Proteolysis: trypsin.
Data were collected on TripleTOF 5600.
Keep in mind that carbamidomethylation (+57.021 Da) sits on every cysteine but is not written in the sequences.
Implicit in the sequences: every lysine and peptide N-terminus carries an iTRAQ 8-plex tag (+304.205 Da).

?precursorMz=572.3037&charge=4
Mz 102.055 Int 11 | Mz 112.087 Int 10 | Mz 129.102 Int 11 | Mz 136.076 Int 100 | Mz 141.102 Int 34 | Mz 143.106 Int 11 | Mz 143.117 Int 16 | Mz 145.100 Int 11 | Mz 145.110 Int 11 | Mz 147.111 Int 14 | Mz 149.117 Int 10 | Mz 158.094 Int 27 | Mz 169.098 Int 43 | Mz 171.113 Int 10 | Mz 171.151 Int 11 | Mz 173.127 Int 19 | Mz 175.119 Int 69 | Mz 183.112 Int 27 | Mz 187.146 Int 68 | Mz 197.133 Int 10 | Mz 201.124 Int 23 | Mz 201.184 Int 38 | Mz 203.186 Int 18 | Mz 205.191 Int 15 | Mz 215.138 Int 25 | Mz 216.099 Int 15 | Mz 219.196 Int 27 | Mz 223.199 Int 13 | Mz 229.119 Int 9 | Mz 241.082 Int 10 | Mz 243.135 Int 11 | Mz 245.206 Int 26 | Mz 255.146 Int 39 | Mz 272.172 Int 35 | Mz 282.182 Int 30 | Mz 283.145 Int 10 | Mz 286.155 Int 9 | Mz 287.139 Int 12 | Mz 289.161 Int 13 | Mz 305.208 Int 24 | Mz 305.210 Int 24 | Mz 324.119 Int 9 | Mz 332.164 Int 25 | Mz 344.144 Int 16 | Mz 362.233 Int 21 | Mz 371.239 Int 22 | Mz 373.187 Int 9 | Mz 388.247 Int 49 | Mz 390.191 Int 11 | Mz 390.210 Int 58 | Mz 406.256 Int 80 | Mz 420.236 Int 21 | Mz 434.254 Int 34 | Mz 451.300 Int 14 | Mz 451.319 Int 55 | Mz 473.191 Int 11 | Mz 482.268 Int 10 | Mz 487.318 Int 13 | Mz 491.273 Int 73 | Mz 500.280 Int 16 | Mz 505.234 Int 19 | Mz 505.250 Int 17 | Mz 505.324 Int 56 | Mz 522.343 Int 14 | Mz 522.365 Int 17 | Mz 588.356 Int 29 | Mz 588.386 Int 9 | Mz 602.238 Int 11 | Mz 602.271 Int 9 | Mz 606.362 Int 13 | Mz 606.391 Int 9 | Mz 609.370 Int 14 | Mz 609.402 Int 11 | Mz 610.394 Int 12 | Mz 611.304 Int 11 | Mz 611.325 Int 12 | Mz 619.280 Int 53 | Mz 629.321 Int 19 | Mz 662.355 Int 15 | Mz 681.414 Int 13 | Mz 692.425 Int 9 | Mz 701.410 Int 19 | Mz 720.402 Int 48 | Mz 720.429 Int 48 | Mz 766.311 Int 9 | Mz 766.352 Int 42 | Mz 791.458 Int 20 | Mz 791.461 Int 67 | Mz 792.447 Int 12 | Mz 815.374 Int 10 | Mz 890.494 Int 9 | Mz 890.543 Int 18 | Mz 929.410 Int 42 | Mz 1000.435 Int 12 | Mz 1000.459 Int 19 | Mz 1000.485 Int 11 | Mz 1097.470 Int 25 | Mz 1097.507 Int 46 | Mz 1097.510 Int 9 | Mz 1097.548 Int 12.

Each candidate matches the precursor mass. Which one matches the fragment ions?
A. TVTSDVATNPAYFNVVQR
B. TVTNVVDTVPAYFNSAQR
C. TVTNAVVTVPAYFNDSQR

Candidate C, TVTNAVVTVPAYFNDSQR.

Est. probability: 99%
Annotation: 175.119 -> y1; 390.210 -> y3; 505.234 -> y4; 619.280 -> y5; 766.352 -> y6; 929.410 -> y7; 1000.459 -> y8; 1097.507 -> y9; 406.256 -> b1; 505.324 -> b2; 720.429 -> b4; 791.458 -> b5; 158.094 -> y1-NH3; 286.155 -> y2-NH3; 373.187 -> y3-NH3; 487.318 -> b2-H2O; 588.356 -> b3-H2O; 692.425 -> a4; 332.164 -> int PAY; 112.087 -> imm(R-NH3); 136.076 -> imm(Y); 305.210 -> whole tag